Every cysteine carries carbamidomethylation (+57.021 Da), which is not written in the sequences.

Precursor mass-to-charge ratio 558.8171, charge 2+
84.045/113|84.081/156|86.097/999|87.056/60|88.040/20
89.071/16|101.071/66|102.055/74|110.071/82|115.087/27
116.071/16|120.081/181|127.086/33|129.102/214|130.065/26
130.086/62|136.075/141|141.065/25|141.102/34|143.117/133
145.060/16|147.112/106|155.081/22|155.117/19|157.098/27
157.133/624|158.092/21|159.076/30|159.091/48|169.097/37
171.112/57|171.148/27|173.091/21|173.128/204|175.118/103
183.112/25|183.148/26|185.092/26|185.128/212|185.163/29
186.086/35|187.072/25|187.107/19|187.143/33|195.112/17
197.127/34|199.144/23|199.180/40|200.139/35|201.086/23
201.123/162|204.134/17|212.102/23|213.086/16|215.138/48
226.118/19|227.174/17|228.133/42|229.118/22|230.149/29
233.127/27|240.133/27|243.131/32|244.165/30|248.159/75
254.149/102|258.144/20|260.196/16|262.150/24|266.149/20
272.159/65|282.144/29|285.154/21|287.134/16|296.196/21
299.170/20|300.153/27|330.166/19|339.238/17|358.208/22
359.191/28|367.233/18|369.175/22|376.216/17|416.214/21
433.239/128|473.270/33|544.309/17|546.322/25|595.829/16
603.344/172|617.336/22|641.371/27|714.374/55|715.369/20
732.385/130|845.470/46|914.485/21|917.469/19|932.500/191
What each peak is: imm E-H2O 84.045, imm K-NH3 84.081, imm L/I 86.097, imm Q 101.071, imm E 102.055, y1-H2O 129.102, y1-NH3 130.086, int(GL-CO) 143.117, y1 147.112, a2 157.133, int(GQ-CO) 158.092, int(EG-CO) 159.076, int(GL) 171.112, int(IS-CO) 173.128, int(IS-H2O) 183.112, b2 185.128, int(GQ) 186.086, int(EG) 187.072, int(IS) 201.123, int(LE-CO) 215.138, int(GLG) 228.133, y2-H2O 230.149, int(LE) 243.131, a3 244.165, y2 248.159, b3-H2O 254.149, b3 272.159, int(LEG-H2O) 282.144, int(GQT) 287.134, int(LGQ) 299.170, int(LEG) 300.153, int(SLE) 330.166, y3-H2O 358.208, y3-NH3 359.191, b4-H2O 367.233, y3 376.216, y4-NH3 416.214, y4 433.239, y5 546.322, y6 603.344, y7-H2O 714.374, y7 732.385, y8 845.470, y9-H2O 914.485, y9 932.500
Call: AISLEGLGQTK, confident
Mods: none
Elemental formula: C48H85N13O17
Intensity explained: 73%
Backbone bonds with an ion: 9 of 10
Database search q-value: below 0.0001
Protein match: SET domain-containing protein (PHATRDRAFT_43311, B7FRU2)
Residues: 451-461
Taxon: Phaeodactylum tricornutum

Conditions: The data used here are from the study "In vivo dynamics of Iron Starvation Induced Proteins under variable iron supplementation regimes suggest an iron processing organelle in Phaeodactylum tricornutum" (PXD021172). Sample: Phaeodactylum tricornutum. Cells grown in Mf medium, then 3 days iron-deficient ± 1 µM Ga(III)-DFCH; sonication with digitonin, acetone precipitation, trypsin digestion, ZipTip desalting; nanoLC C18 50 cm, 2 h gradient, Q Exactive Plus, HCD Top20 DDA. The sample: material: cells. The protease here was trypsin. MS/MS acquired on Q Exactive Plus.